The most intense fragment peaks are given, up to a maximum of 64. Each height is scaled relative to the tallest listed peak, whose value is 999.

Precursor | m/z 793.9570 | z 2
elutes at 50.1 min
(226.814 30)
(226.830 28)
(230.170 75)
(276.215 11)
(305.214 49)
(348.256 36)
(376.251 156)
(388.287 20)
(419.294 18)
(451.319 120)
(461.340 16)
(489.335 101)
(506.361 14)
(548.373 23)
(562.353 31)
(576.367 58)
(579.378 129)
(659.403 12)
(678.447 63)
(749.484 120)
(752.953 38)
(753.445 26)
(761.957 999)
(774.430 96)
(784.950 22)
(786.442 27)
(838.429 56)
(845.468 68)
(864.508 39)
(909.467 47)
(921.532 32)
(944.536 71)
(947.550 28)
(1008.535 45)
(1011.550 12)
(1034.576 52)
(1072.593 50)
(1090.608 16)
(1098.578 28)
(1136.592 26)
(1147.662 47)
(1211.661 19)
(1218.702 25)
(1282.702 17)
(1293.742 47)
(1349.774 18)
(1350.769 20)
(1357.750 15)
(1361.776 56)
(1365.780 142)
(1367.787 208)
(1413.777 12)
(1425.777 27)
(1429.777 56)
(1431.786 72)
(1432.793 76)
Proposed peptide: [+304.2071]-ALSM[+15.9949]DAVQK[+304.2071]
Certainty: firm
Mods: a TMTpro tag on the N-terminus, oxidation on M4 and a TMTpro tag on K9
Molecular formula: C56[13C]14H121N13[15N]4O21S
Calculated mass: 1585.8995 Da
Backbone bonds with an ion: 8 of 8
Residues the ladder does not order: none
Marked peaks: 305.21 is tag ion, 348.26 is a(1), 376.25 is b(1), 451.32 is y(1), 461.34 is a(2), 489.34 is b(2), 548.37 is a(3), 562.35 is y(2)-NH3, 576.37 is b(3), 579.38 is y(2), 659.40 is b(4)-CH4SO, 678.45 is y(3), 749.48 is y(4), 761.96 is p-CH4SO++, 774.43 is b(5)-CH4SO, 784.95 is p-H2O++, 838.43 is b(5), 845.47 is b(6)-CH4SO, 864.51 is y(5), 909.47 is b(6), 944.54 is b(7)-CH4SO, 947.55 is y(6)-CH4SO, 1008.54 is b(7), 1011.55 is y(6), 1034.58 is y(7)-CH4SO, 1072.59 is b(8)-CH4SO, 1098.58 is y(7), 1136.59 is b(8), 1147.66 is y(8)-CH4SO, 1211.66 is y(8)

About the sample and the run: Proteolysis: trypsin. Instrument: Orbitrap Fusion Lumos.